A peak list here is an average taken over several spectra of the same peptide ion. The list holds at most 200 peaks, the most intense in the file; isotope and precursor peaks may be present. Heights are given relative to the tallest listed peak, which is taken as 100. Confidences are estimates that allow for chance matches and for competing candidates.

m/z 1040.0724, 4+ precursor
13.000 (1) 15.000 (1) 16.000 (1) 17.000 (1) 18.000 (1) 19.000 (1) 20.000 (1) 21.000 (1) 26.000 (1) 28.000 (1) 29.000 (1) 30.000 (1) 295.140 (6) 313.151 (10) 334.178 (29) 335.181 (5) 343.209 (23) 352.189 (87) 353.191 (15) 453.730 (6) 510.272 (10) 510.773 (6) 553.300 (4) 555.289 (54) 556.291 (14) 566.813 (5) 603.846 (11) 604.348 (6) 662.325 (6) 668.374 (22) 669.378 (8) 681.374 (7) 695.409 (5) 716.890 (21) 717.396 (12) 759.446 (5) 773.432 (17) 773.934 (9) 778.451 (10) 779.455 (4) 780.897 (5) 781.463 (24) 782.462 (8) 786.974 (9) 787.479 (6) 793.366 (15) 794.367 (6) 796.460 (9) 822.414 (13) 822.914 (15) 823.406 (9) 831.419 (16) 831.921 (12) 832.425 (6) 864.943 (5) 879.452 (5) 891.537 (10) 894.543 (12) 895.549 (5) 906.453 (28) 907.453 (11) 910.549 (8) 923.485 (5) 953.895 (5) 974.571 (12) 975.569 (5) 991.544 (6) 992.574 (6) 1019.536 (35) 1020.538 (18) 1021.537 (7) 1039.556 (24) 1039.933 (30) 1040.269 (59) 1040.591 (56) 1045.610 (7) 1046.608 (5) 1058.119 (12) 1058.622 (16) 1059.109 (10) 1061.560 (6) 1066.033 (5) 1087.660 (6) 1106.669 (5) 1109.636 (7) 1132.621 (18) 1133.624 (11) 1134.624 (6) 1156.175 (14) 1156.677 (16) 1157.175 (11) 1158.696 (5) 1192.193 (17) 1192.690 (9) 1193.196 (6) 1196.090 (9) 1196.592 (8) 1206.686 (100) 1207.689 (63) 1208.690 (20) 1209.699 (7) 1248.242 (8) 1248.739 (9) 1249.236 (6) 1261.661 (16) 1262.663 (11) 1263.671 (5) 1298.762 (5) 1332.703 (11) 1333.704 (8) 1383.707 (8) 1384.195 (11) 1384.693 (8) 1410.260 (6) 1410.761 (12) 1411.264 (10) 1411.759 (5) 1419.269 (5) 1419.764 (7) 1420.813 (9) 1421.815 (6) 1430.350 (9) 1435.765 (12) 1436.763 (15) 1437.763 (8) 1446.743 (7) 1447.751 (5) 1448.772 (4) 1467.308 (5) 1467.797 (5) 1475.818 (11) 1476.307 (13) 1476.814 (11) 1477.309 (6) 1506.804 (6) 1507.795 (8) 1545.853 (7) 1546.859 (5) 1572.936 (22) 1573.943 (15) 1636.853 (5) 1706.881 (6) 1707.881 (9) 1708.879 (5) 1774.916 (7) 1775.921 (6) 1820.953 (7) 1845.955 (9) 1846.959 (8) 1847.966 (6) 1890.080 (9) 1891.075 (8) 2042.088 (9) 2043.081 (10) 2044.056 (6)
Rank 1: RFDTAAMLILEANN(deam)TIAPVPKPGTTITIPSQLLLPDAPR (0.80); RFDTAAMLILEAN(deam)NTIAPVPKPGTTITIPSQLLLPDAPR (0.20)
Protein match: Probable L,D-transpeptidase YnhG (ynhG, P76193) | Location: 57-95
Annotated peaks for the leading candidate: y11 = 1206.686; y11 isotope = 1207.689; y5 = 555.289; b9 = 1019.536; b8 = 906.453; y7 = 781.463; y3 = 343.209; y6 = 668.374; y11 2nd isotope = 1208.690; b9 isotope = 1020.538; b10 = 1132.621; b11 = 1261.661; y22^2 isotope = 1156.677; y20^2 isotope = 1058.622; b7 = 793.366; b15-H2O^2 = 822.914; y22^2 = 1156.175; y5 isotope = 556.291; b27-H2O^2 = 1410.761; y8 = 894.543; y20^2 = 1058.119; b8 isotope = 907.453; y11^2 = 603.846; y22^2 2nd isotope = 1157.175; b12 = 1332.703; b11 isotope = 1262.663; b10 isotope = 1133.624; b27-H2O^2 isotope = 1411.264; int. PSQ = 313.151; y20^2 2nd isotope = 1059.109; b9^2 = 510.272; y24^2 isotope = 1248.739; y13 = 1420.813; y18 = 1890.080; b15-H2O^2 isotope = 823.406; y7 isotope = 782.462; y24^2 = 1248.242; y18 isotope = 1891.075; b12 isotope = 1333.704; y6 isotope = 669.378; y10 = 1109.636; b9 2nd isotope = 1021.537; b13 = 1446.743; y11 3rd isotope = 1209.699; y11^2 isotope = 604.348; b7 isotope = 794.367; b10 2nd isotope = 1134.624; y24^2 2nd isotope = 1249.236; b8^2 = 453.730; int. PSQ-H2O = 295.140; y13 isotope = 1421.815; b6 = 662.325; b9^2 isotope = 510.773; a9 = 991.544; b20-H2O^2 = 1061.560; y8 isotope = 895.549; b13 isotope = 1447.751; b10^2 = 566.813; b27-H2O^2 2nd isotope = 1411.759; b16-H2O^2 = 879.452; y25^2 = 1298.762; b28-H2O^2 isotope = 1467.797; b28-H2O^2 = 1467.308; b11 2nd isotope = 1263.671; b13 2nd isotope = 1448.772

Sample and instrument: This sample is of Escherichia coli origin. Peptide fragmentation: HCD.